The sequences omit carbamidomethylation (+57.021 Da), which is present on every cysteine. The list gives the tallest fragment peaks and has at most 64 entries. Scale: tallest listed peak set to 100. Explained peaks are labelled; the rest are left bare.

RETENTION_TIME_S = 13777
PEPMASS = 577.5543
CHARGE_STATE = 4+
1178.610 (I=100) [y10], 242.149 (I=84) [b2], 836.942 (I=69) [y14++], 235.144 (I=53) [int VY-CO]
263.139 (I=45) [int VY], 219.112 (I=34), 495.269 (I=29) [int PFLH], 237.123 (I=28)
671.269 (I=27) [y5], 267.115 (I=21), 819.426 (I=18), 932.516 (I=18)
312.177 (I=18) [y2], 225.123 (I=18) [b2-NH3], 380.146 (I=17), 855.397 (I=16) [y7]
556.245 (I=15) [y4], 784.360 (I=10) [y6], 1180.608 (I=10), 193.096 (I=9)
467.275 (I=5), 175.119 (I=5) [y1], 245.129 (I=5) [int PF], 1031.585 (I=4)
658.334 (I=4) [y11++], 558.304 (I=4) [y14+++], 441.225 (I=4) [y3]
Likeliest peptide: LQVYMPFLHPLLALDDEHR
Confidence: high, 99%
Modified residues: none
Chemical formula: C107H163N27O28S
Share of listed intensity explained: 75%
Order taken from the database: L1-Q2, V3-M5, P6-L8, P10-L12

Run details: Taxonomy: Pseudomonas putida KT2440. Sample details: strain: PaW85 (KT2440 isogenic); material: whole cells; genotype: truA deletion; medium: M9 glucose + casamino acids; time: mid-log phase. Protein cleavage by trypsin. These spectra were measured on LTQ Orbitrap XL.